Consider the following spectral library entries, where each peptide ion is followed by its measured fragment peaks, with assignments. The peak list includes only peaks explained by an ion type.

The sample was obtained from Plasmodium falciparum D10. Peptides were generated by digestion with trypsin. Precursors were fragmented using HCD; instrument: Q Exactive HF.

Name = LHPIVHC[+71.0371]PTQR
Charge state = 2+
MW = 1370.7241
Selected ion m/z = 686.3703
	101.072 38 "imm Q"
	110.072 353 "imm H"
	112.087 21 "imm R-NH3"
	175.119 127 "y1"
	183.149 200 "internal PI-CO"
	199.107 17 "internal PT"
	209.139 19 "internal VH-CO"
	211.144 226 "internal PI"
	223.155 247 "a2"
	235.121 28 "internal HP"
	237.134 41 "internal VH"
	251.150 724 "b2"
	310.214 40 "internal PIV"
	312.112 46 "internal HC[+71.0371]"
	330.192 36 "b3-H2O"
	348.201 41 "b3"
	404.228 19 "y3"
	406.694 124 "y6++"
	411.184 23 "internal VHC[+71.0371]"
	447.271 45 "internal HPIV"
	456.231 115 "y7++"
	461.285 24 "b4"
	484.255 38 "y4-NH3"
	501.279 195 "y4"
	512.773 21 "y8++"
	561.297 370 "y9++"
	620.819 66 "y10-H2O++"
	621.323 94 "y10-NH3++"
	629.825 17 "y10++"
	658.295 29 "y5-NH3"
	675.324 228 "y5"
	677.849 25 "parent-NH3++"
	794.371 32 "y6-H2O"
	795.356 27 "y6-NH3"
	812.384 306 "y6"
	911.453 245 "y7"
	1024.533 64 "y8"
	1104.551 57 "y9-NH3"
	1121.587 999 "y9"
//
Confidence: fairly high, 90%